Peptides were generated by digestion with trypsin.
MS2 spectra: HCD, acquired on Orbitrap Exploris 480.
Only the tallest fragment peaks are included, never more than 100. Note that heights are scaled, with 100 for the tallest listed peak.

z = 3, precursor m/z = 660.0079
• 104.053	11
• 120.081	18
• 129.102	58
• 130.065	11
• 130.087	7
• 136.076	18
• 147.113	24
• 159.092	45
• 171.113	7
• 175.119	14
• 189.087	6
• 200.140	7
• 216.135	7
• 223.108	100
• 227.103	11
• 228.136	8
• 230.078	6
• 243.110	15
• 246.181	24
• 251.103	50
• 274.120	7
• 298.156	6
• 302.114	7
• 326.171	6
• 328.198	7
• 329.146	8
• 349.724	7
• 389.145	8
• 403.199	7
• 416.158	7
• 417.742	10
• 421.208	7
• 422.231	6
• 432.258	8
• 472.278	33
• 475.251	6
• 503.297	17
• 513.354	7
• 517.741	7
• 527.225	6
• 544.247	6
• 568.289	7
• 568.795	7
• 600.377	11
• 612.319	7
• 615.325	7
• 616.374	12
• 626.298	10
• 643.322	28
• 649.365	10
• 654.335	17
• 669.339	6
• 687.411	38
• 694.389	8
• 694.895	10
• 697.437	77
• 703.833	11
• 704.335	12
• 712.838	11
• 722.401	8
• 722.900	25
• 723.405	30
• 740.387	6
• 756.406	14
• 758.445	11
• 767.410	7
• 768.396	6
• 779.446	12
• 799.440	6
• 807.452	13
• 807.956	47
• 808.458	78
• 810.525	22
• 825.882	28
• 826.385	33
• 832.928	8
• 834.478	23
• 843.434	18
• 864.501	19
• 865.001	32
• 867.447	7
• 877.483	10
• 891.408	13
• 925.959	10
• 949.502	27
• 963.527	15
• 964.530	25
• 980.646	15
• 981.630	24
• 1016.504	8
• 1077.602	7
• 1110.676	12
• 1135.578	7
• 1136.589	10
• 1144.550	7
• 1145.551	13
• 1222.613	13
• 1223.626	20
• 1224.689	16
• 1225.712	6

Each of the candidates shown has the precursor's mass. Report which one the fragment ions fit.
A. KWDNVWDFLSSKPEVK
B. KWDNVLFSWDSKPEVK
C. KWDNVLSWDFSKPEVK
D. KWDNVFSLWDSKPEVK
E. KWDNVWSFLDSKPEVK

Option C, KWDNVLSWDFSKPEVK. The b and y ion matches total 7 for A, 9 for B, 17 for C, 7 for D and 7 for E.

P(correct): 99%
Annotation: 120.081 imm F; 129.102 y1-H2O; 130.087 y1-NH3; 147.113 y1; 159.092 imm W; 246.181 y2; 298.156 b2-NH3; 326.171 internal PEV; 329.146 internal DNV; 389.145 internal SWD; 416.158 internal WDN; 417.742 y7^2; 472.278 y4; 475.251 y8^2; 527.225 b4-NH3; 544.247 b4; 568.289 y9^2; 568.795 y9^2 M+1; 600.377 y5; 615.325 a5; 626.298 b5-NH3; 643.322 b5; 654.335 parent-NH3^3; 687.411 y6; 756.406 b6; 834.478 y7; 843.434 b7; 949.502 y8; 1135.578 y9; 1144.550 b9; 1222.613 y10
Probable co-eluting peptide: SYIGLGYNEGLLPSPIKR (3+), giving 175.119 y1; 251.103 b2; 421.208 b4; 513.354 y4; 697.437 y6; 810.525 y7